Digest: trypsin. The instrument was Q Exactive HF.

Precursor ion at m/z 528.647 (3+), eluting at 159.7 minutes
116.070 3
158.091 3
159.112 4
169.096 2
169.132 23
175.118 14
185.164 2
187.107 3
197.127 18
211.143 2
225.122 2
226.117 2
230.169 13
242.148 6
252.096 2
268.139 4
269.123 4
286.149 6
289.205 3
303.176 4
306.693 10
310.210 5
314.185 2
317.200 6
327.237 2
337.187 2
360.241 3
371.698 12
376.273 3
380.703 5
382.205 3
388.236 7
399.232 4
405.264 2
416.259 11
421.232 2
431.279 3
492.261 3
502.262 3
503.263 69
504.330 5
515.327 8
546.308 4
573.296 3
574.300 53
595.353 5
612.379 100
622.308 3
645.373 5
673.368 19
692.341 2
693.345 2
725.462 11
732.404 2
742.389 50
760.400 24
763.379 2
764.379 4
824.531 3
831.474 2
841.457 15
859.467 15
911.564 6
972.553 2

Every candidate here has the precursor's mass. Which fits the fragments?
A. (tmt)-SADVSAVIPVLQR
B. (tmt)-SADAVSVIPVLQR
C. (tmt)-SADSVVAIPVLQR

Answer: B ((tmt)-SADAVSVIPVLQR).

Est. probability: 0.99
Annotation:
mz,ion
612.379,y5
503.263,b3
574.300,b4
742.389,b6-H2O
760.400,b6
169.132,internal PV-CO
673.368,b5
197.127,internal PV
859.467,b7
841.457,b7-H2O
175.118,y1
230.169,cleaved tag
416.259,y3
725.462,y6
306.693,y5 2+
515.327,y4
388.236,b2
911.564,y8
317.200,b1
286.149,y2-NH3
242.148,internal LQ
310.210,internal VIP
595.353,y5-NH3
645.373,a5
546.308,a4
303.176,y2
159.112,internal VS-CO
399.232,y3-NH3
360.241,a2
824.531,y7
187.107,internal VS
289.205,a1
158.091,y1-NH3
831.474,a7
169.096,internal VS-H2O
972.553,b8
211.143,internal IP
732.404,a6